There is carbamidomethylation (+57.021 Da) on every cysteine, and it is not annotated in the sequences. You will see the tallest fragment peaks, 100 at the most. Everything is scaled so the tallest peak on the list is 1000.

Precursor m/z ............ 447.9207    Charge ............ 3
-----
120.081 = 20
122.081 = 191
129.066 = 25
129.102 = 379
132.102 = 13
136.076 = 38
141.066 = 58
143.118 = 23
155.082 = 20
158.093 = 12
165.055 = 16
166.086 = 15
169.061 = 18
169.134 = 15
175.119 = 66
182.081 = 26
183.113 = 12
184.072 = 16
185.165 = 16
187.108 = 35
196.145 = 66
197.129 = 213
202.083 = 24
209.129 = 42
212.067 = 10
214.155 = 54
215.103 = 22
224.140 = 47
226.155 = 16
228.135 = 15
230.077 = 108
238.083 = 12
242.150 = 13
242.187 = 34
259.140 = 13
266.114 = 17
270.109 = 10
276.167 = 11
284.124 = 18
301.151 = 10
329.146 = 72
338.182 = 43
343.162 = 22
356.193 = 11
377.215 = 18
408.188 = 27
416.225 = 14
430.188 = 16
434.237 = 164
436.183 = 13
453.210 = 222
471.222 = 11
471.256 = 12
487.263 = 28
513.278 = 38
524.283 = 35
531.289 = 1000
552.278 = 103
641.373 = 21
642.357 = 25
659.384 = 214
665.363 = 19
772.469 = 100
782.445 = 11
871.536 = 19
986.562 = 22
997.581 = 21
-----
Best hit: QLNDVIKPGTTR
Posterior probability: 99%
Runners-up: none
Mods: none
Matched intensity: 65%
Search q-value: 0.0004
Protein match: DnaJ homolog subfamily B member 13 (dnj-13, Q20774)
Protein positions: 277-288
Termini: one end was not made by the enzyme
Marked peaks: internal PG = 155.082, y1-NH3 = 158.093, y1 = 175.119, internal DV-CO = 187.108, internal ND-CO = 202.083, a2 = 214.155, internal DV = 215.103, b2-H2O = 224.140, internal KP = 226.155, internal LN = 228.135, internal ND = 230.077, b2 = 242.150, internal IK = 242.187, y2-NH3 = 259.140, y2 = 276.167, internal NDV = 329.146, b3-H2O = 338.182, internal LND = 343.162, b3 = 356.193, y3 = 377.215, y4-H2O = 416.225, y4 = 434.237, b4-H2O = 453.210, b4 = 471.222, y5-H2O = 513.278, y5 = 531.289, b5-H2O = 552.278, y6-H2O = 641.373, y6-NH3 = 642.357, y6 = 659.384, b6-H2O = 665.363, y7 = 772.469, y8 = 871.536, y9 = 986.562

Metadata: The analysed material came from Caenorhabditis elegans. Experimental condition: strain: syp-4::ha(ie29); gfp::cosa-1(meIs8); genotype: HA-tagged SYP-4, GFP-tagged COSA-1; material: meiotic nuclei from germline; time: young adult (48 hours after L1); medium: peptone-enriched nematode growth medium with E. coli OP50; treatment: bait: anti-HA antibody (SYP-4::HA); extract: anti-HA immunoprecipitation, in-gel digestion. enzyme=chymotrypsin.